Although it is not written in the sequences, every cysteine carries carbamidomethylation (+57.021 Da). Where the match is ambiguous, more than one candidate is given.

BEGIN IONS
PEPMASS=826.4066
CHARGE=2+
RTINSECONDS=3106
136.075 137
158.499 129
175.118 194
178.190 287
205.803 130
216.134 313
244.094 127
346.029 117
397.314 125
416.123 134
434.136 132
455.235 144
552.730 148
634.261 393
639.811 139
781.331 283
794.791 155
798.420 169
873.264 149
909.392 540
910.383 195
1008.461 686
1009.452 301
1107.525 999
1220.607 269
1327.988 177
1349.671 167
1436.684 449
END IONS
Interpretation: SKSEIVVQFPCSDR
Est. probability: 99%
Modifications: only the fixed ones | Mass error: -3.0 ppm | Matched intensity: 57% | Measured neutral mass: 1650.799 Da | Specificity: one end was not made by the enzyme | Order not shown by the fragments: S1-K2, S3-E4, P10-D13
Marked peaks: 175.118 = y1, 216.134 = b2, 634.261 = y5, 781.331 = y6, 909.392 = y7, 1008.461 = y8, 1107.525 = y9, 1220.607 = y10, 1436.684 = y12

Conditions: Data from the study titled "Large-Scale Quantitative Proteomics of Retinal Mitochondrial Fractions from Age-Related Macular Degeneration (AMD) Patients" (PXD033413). organism=Homo sapiens. Conditions of this sample: material: retinal pigment epithelium, organelle-enriched fraction; clinical group: early AMD (Minnesota Grading System stage 2). Protease used: trypsin. Spectra were acquired on Orbitrap Fusion Lumos.